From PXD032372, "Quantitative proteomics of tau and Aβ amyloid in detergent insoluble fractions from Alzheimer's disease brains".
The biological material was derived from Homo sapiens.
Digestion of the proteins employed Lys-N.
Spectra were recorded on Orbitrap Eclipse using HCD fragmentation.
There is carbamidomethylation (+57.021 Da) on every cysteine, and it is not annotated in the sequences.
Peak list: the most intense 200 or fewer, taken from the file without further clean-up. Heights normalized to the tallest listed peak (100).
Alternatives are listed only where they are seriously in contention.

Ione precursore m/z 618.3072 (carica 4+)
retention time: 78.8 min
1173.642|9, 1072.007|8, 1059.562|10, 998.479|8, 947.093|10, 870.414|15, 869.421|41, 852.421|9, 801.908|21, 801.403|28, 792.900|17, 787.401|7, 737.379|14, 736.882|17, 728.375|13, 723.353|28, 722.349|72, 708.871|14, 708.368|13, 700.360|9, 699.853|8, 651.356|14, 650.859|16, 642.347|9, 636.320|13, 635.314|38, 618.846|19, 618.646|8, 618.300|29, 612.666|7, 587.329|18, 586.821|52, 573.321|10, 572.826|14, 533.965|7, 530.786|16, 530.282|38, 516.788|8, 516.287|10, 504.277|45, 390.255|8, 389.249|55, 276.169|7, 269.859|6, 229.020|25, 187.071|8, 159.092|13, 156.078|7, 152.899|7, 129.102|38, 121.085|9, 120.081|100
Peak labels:
120.081 immonium F
121.085 immonium F M+1
187.071 GE internal
276.169 y2
389.249 y3
390.255 y3 M+1
504.277 y4
530.282 b9^2+
530.786 b9^2+ M+1
586.821 b10^2+
635.314 y5
636.320 y5 M+1
642.347 b11-17^2+
650.859 b11^2+
651.356 b11^2+ M+1
699.853 b12-17^2+
700.360 b12-17^2+ M+1
708.368 b12^2+
708.871 b12^2+ M+1
722.349 y6
723.353 y6 M+1
728.375 b13-17^2+
736.882 b13^2+
737.379 b13^2+ M+1
792.900 b14-17^2+
801.403 b14^2+
801.908 b14^2+ M+1
869.421 y7
998.479 y8
1059.562 b9
Peptide: KCSVIRDSLLQDGEFSMDLRT
Estimated probability: 0.99
Chemical formula: C103H172N30O36S2
Error: +0.2 ppm
Share of listed intensity explained: 72%
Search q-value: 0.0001
From protein: Profilin-1 (PFN1, P07737)
Observed mass: 2469.200 Da
Order taken from the database: K1-L9, R20-T21